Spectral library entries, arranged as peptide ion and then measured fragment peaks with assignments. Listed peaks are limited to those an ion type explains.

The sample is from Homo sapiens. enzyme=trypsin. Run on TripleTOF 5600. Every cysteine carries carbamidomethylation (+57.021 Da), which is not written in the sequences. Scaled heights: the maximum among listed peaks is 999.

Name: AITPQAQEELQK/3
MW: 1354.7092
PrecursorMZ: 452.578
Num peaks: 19
84.05 226 immonium E-H2O
86.10 433 immonium L/I
101.07 224 immonium Q
129.10 187 y1-H2O
147.12 338 y1
157.13 357 a2
185.13 341 b2
258.15 205 y2-NH3
388.25 302 y3
398.21 318 internal TPQA
517.31 302 y4
535.78 527 y9^2
564.32 224 b6-H2O
586.30 999 y10^2
628.32 263 y5-H2O
646.35 716 y5
757.38 320 y6-NH3
774.39 279 y6
973.51 203 y8
Reliability: very strong, 99%

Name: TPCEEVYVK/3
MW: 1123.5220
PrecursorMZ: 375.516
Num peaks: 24
84.04 48 immonium E-H2O
84.08 33 immonium K-NH3
102.05 84 immonium E
129.10 63 y1-H2O
130.09 62 y1-NH3
133.04 34 immonium C(cam)
136.08 144 immonium Y
147.11 108 y1
205.13 43 y3^2
246.18 196 y2
254.66 40 y4^2
263.14 67 internal VY
359.13 32 b3
369.51 40 parent-H2O^3
387.14 48 internal PCE
409.25 999 y3
488.18 266 b4
508.32 218 y4
516.18 38 internal PCEE
599.21 70 b5-H2O
617.23 997 b5
619.35 52 y5-H2O
698.28 41 b6-H2O
716.28 115 b6
Reliability: very strong, 99%

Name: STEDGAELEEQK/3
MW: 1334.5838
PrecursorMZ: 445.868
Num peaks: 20
86.10 570 immonium L/I
102.06 291 immonium E
129.10 245 y1-H2O
130.09 170 y1-NH3
147.11 235 y1
258.15 276 y2-NH3
275.17 261 y2
386.20 214 y3-H2O
387.20 152 y3-NH3
404.22 350 y3
472.17 275 b5-H2O
490.18 168 b5
515.24 356 y4-H2O
533.27 999 y4
543.20 168 b6-H2O
561.21 342 b6
646.35 584 y5
672.26 257 b7-H2O
690.27 226 b7
757.38 427 y6-H2O
Reliability: very strong, 99%

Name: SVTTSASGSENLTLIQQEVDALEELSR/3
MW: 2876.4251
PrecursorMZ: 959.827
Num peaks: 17
262.15 384 y2
288.15 304 b3
371.19 477 b4-H2O
375.23 425 y3
504.27 727 y4
529.26 304 b6-H2O
547.26 267 b6
633.32 657 y5
746.42 616 y6
817.43 843 y7
932.46 999 y8
1031.52 716 y9
1160.60 855 y10
1271.62 308 y11-NH3
1288.65 543 y11
1398.69 270 y12-H2O
1416.72 543 y12
Reliability: very strong, 99%

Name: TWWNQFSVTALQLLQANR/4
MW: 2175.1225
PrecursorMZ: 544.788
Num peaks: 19
260.14 108 a2
288.13 375 b2
289.16 70 y2
355.24 148 internal LQL
360.20 454 y3
471.23 170 y4-NH3
474.20 87 b3
488.26 999 y4
564.34 107 y10^2
588.25 97 b4
601.34 652 y5
699.30 97 b5-NH3
714.43 535 y6
716.32 405 b5
825.46 249 y7-NH3
842.47 187 y7
932.40 78 b7-H2O
950.42 97 b7
955.58 293 y8
Reliability: very strong, 99%